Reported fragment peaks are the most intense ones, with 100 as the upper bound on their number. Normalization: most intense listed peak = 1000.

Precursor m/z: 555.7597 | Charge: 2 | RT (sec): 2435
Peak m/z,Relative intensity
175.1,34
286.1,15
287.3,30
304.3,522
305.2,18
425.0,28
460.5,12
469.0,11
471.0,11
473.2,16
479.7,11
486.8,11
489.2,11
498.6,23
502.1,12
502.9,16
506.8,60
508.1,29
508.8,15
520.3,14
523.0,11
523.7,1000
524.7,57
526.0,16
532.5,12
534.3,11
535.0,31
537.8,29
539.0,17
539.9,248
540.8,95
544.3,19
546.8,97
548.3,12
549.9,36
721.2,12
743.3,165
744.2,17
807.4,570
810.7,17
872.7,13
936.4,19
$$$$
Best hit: [TMT6plex]-M[Oxidation]MSPDER, 0.45; [TMT6plex]-MM[Oxidation]SPDER, 0.40; none of these, 0.15
The peaks do not settle the modification site.
Observed mass: 1109.505 Da
Assignments (first sequence): 175.1 = y_1+ +R | 304.3 = y_2+ +E | 508.1 = b_2+ +[TMT6plex]-M[Oxidation]M | 807.4 = b_5+ +SPD | 287.3 = y_2-NH3+ | 546.8 = precursor-H2O++

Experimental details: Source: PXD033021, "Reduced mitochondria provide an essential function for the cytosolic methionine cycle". The sample under study is from Paratrimastix pyriformis. Sample details: material: cells; tmt channels: differential centrifugation subcellular fractions (LOPIT). Proteolysis was carried out with trypsin. Measured on Orbitrap Fusion (CID). Fragment masses are of low resolution, good to about 0.5 m/z.